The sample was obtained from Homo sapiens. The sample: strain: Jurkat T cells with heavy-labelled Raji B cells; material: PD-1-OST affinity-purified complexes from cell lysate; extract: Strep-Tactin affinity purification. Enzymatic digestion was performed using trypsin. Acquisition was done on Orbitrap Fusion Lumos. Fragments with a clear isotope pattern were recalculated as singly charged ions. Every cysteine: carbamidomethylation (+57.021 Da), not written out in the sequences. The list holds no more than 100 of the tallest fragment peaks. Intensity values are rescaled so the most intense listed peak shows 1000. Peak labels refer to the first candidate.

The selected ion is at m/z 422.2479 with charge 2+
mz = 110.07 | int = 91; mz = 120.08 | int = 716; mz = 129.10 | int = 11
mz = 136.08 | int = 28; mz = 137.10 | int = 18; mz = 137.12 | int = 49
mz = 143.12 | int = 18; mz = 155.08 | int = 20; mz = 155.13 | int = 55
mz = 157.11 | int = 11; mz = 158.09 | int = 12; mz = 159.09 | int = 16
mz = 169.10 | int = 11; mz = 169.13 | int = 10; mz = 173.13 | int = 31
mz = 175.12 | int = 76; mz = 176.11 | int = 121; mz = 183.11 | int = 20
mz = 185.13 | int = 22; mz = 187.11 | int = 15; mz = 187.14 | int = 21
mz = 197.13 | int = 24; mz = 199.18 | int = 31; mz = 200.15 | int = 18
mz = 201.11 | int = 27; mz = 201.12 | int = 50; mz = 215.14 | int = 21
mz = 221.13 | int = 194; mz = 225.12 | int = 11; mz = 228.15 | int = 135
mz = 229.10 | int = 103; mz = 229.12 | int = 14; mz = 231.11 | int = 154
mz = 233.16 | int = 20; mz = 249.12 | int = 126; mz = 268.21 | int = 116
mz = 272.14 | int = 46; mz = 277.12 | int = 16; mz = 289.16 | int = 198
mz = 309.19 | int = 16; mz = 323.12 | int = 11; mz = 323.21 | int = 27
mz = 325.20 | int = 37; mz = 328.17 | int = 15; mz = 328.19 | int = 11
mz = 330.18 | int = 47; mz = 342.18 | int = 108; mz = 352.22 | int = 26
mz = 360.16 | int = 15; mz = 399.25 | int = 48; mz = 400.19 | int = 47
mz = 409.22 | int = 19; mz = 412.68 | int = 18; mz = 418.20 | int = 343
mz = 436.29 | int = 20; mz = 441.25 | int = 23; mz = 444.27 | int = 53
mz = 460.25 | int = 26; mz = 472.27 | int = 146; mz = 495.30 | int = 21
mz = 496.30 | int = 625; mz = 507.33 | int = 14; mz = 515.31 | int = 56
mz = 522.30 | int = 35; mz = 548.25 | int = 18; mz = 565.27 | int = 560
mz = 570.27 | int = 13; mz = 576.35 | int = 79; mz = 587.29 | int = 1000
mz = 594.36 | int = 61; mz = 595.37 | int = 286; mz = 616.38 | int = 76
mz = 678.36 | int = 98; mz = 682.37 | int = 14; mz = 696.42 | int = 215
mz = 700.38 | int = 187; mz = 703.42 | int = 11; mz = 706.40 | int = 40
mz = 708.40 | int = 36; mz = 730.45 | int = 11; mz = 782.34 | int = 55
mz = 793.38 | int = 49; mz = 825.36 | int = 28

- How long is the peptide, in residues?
  7 residues.

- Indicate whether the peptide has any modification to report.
  Reportable modification: yes; a heavy SILAC label on K7.

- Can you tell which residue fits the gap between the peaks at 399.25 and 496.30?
  The match is proline (P): gap 97.05, residue mass 97.05.

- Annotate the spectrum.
  120.08 (immonium F) | 137.12 (y1-H2O) | 155.13 (y1) | 221.13 (a2) | 231.11 (b2-H2O) | 249.12 (b2) | 268.21 (y2) | 328.17 (VPM internal) | 330.18 (b3-H2O) | 342.18 (PML internal) | 399.25 (y3) | 496.30 (y4) | 595.37 (y5) | 696.42 (y6)

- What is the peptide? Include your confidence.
  1) FTVPMLK(+8): 99%

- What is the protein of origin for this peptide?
  X-ray repair cross-complementing protein 6 (XRCC6, P12956), residues 576 to 582.

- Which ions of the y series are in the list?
  y1, y2, y3, y4, y5 and y6.